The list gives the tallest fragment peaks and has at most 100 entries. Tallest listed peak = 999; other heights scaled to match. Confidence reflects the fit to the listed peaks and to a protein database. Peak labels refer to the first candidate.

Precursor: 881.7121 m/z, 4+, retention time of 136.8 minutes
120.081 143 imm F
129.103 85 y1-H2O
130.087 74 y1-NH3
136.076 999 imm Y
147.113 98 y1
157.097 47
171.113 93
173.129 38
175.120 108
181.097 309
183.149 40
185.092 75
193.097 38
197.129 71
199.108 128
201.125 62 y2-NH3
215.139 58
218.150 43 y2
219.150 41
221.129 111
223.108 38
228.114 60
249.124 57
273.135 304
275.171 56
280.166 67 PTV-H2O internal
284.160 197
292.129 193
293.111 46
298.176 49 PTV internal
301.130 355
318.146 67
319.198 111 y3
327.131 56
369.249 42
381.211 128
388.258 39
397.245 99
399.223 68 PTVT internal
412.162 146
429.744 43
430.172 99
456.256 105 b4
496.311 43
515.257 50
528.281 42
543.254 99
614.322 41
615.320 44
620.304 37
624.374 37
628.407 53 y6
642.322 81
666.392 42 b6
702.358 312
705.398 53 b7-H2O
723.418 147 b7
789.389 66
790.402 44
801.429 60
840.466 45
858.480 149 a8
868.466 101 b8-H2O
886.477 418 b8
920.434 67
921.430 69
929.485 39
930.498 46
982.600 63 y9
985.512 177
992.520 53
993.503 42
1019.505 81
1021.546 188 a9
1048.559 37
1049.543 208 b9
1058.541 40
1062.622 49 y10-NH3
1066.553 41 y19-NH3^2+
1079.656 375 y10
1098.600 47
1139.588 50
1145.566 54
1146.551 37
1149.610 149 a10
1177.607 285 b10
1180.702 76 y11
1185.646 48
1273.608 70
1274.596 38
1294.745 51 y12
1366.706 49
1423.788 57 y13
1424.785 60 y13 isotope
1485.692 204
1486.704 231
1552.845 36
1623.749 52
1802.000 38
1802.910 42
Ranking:
1. EGLRPLGYYQPTVTFSYQENTPPTRPVLTAK, 99%
PTMs: none | Monoisotopic mass: 3522.8147 Da | Intensity explained: 43% | Backbone bonds with an ion: 15 of 30 | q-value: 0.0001 | Source protein: Translocation and assembly module subunit TamA (PMI3390, B4F291) | Protein positions: 67-97 | Neutral mass: 3522.819 Da
Probably co-isolated: HYEIVFMVHPDQSEQVPGMIER (3+), giving y1 175.120, b2 301.130, b3 430.172, b4 543.254, b5 642.322, y6 702.358, b6 789.389, y7 801.429, b7 920.434, y8 929.485, b8 1019.505, y10 1145.566, y13 1485.692

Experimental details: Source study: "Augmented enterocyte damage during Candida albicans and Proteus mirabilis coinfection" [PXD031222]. The study's record names Candida albicans and Proteus mirabilis HI4320. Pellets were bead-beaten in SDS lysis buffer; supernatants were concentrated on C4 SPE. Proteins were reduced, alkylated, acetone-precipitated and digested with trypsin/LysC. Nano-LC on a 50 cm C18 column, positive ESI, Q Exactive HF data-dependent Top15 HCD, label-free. Sample conditions: strain: HI4320; medium: KBM cell culture medium; treatment: none (unconditioned medium); time: 5 h. The proteins underwent trypsin digestion. Analysis was carried out on Q Exactive HF.